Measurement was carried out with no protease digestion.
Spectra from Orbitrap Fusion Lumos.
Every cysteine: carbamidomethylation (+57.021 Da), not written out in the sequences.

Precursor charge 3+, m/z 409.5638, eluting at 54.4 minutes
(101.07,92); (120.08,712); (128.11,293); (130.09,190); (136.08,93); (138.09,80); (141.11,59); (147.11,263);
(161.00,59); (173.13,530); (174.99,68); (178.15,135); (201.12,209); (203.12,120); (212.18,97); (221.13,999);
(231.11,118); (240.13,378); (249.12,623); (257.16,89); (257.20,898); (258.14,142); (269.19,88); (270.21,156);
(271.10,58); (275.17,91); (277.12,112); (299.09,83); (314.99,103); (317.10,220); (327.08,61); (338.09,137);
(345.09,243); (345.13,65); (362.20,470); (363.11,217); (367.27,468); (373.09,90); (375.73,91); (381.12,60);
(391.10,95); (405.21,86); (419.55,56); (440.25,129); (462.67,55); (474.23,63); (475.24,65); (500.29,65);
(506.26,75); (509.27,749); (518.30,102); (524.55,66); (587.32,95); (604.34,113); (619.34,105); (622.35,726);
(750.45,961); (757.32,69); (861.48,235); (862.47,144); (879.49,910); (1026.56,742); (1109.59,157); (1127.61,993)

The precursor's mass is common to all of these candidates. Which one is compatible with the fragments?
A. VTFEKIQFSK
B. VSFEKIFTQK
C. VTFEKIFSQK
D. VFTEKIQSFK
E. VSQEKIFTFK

C, that is, VTFEKIFSQK. Matched ions (b and y): 10 for A, 4 for B, 13 for C, 8 for D and 2 for E.

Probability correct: 99%
Explained peaks:
147.11	y1
275.17	y2
138.09	y2++
362.20	y3
509.27	y4
622.35	y5
750.45	y6
375.73	y6++
879.49	y7
440.25	y7++
1026.56	y8
1127.61	y9
201.12	b2
130.09	y1-NH3
257.16	y2-H2O
258.14	y2-NH3
604.34	y5-H2O
861.48	y7-H2O
862.47	y7-NH3
1109.59	y9-H2O
587.32	b5-H2O
173.13	a2
221.13	internal TF-CO
231.11	internal TF-H2O
249.12	internal TF
277.12	internal FE
405.21	internal FEK
506.26	internal TFEK
518.30	internal FEKI
101.07	Q immonium
120.08	F immonium